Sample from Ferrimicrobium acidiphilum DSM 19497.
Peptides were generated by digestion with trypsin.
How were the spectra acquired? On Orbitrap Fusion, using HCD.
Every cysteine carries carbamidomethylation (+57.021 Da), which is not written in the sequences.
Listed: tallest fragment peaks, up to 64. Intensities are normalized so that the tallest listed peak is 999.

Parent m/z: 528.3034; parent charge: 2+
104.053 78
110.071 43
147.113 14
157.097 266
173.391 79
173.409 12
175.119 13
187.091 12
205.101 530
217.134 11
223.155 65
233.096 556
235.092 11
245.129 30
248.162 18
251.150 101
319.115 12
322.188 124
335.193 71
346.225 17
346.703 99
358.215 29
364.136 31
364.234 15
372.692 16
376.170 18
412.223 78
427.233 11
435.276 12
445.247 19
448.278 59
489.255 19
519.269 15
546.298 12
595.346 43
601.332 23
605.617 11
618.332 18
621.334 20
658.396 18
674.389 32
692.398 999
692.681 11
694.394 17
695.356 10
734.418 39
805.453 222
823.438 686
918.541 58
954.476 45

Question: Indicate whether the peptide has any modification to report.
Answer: No modifications to list.

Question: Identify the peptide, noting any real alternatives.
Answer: HLLALADFR (0.99)

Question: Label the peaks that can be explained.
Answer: 110.07 immonium H, 175.12 y1+, 223.16 a2+, 251.15 b2+, 322.19 y2+, 346.23 b3-H2O+, 364.23 b3+, 435.28 b4+, 621.33 y5+, 734.42 b7+, 805.45 y7+, 918.54 y8+
Probable co-eluting peptide: TMMPFLSTK (2+), giving 147.11 y1+, 233.10 b2+, 248.16 y2+, 335.19 y3+, 364.14 b3+, 448.28 y4+, 595.35 y5+, 692.40 y6+, 823.44 y7+, 954.48 y8+